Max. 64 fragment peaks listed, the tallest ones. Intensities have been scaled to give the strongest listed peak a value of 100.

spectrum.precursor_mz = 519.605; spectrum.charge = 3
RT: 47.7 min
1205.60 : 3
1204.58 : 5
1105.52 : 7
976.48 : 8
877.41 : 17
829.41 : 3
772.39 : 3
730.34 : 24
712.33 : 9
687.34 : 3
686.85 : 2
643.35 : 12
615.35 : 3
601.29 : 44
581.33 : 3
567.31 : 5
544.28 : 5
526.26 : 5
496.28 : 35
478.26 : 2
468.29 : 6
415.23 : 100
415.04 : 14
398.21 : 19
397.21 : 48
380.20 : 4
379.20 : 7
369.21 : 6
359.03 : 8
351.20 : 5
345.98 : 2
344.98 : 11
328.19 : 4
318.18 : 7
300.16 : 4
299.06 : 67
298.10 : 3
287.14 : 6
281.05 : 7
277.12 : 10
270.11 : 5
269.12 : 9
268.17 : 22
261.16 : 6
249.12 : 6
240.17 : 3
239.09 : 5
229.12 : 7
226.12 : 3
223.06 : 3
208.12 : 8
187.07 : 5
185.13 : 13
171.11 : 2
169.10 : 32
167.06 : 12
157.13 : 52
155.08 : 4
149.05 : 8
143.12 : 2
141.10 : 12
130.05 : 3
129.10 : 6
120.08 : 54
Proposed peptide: AIPAVEVFEGEPGNK
Reliability: confident, 99%
Next best: -
Modified residues: none; Elemental formula: C70H109N17O23; Bond coverage: 11 of 14; Organism: Homo sapiens; Stretches of unproven order: A1-I2, P3-A4, N14-K15
Peaks accounted for:
1205.60 : 3 (?)
1204.58 : 5 (y11)
1105.52 : 7 (y10)
976.48 : 8 (y9)
877.41 : 17 (y8)
829.41 : 3 (?)
772.39 : 3 (?)
730.34 : 24 (y7)
712.33 : 9 (y7-H2O)
687.34 : 3 (y13++ isotope)
686.85 : 2 (y13++)
643.35 : 12 (internal PAVEVF)
615.35 : 3 (?)
601.29 : 44 (y6)
581.33 : 3 (b6)
567.31 : 5 (?)
544.28 : 5 (y5)
526.26 : 5 (y5-H2O)
496.28 : 35 (internal PAVEV)
478.26 : 2 (?)
468.29 : 6 (?)
415.23 : 100 (y4)
415.04 : 14 (?)
398.21 : 19 (y4-NH3)
397.21 : 48 (internal PAVE)
380.20 : 4 (?)
379.20 : 7 (?)
369.21 : 6 (?)
359.03 : 8 (?)
351.20 : 5 (?)
345.98 : 2 (?)
344.98 : 11 (?)
328.19 : 4 (internal VEV)
318.18 : 7 (y3)
300.16 : 4 (internal AVE)
299.06 : 67 (?)
298.10 : 3 (?)
287.14 : 6 (?)
281.05 : 7 (?)
277.12 : 10 (internal FE)
270.11 : 5 (?)
269.12 : 9 (internal PGN)
268.17 : 22 (internal PAV)
261.16 : 6 (y2)
249.12 : 6 (internal FE-CO)
240.17 : 3 (?)
239.09 : 5 (?)
229.12 : 7 (internal VE)
226.12 : 3 (?)
223.06 : 3 (?)
208.12 : 8 (y4++)
187.07 : 5 (internal EG)
185.13 : 13 (b2)
171.11 : 2 (internal AV)
169.10 : 32 (internal PA)
167.06 : 12 (?)
157.13 : 52 (a2)
155.08 : 4 (internal PG)
149.05 : 8 (?)
143.12 : 2 (internal AV-CO)
141.10 : 12 (internal PA-CO)
130.05 : 3 (?)
129.10 : 6 (y1-H2O)
120.08 : 54 (Imm-F)

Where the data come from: The sample under study is from Homo sapiens. The experiment used HCD for fragmentation.